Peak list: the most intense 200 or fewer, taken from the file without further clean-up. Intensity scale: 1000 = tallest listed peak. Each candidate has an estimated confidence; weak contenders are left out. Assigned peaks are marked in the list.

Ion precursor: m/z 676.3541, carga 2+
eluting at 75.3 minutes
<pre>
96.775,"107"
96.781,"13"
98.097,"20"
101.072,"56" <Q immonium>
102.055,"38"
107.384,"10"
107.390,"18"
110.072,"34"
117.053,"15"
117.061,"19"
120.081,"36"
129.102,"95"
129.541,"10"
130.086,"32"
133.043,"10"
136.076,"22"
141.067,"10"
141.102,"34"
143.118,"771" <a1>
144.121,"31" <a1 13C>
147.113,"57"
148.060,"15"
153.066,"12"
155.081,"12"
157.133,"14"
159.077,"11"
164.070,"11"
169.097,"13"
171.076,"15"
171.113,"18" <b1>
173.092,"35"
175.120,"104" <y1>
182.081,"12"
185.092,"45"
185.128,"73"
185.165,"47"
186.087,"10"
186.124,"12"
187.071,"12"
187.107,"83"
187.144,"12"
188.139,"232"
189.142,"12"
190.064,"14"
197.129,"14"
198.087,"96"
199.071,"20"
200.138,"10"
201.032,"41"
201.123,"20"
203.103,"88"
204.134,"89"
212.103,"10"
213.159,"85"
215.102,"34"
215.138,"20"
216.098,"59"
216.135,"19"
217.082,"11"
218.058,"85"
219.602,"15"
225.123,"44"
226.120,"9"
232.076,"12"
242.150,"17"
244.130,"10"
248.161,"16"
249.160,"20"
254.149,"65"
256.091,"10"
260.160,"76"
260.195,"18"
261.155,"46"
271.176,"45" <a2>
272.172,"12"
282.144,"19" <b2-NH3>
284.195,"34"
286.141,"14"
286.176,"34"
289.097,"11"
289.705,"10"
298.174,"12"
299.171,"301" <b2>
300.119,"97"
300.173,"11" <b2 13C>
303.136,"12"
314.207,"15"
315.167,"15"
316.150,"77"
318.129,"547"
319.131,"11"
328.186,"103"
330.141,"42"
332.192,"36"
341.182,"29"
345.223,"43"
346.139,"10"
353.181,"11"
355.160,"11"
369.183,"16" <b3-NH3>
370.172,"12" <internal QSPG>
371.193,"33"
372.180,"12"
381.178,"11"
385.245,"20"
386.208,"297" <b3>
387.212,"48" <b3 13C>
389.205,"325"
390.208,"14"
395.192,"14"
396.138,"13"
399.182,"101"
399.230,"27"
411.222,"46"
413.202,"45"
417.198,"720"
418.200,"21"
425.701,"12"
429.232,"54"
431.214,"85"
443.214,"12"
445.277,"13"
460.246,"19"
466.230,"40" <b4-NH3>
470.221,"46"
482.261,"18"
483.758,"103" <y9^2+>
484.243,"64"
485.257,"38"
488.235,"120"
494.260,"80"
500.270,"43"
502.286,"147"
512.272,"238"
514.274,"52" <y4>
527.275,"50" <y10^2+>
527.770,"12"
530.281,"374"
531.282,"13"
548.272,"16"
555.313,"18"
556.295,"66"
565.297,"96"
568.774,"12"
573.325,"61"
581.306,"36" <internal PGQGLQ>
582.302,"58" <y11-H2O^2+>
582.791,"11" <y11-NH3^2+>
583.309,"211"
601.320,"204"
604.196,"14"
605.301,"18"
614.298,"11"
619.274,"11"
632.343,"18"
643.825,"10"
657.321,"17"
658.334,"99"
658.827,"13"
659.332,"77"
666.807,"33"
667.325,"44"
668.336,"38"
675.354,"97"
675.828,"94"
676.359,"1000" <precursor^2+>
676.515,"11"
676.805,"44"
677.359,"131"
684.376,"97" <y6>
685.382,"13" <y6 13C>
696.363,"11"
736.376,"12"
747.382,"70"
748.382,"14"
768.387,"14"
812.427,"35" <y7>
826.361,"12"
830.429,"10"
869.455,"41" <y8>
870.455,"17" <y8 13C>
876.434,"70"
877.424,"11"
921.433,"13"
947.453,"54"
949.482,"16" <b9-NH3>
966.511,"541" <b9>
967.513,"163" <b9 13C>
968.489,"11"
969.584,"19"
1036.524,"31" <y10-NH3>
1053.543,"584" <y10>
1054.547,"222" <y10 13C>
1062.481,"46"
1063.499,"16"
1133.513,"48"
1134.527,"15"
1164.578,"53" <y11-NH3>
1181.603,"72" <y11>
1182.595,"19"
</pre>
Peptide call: (cam)-IQSPGQGLQPNR - 80%
Measured neutral mass: 1350.694 Da

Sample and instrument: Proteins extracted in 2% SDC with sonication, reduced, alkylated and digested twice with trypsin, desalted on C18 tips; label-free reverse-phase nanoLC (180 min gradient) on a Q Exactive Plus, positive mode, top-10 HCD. Experimental condition: organism: Synechococcus; treatment: cyanophage infection. The protein sample was treated with trypsin for digestion. Fragmented using HCD.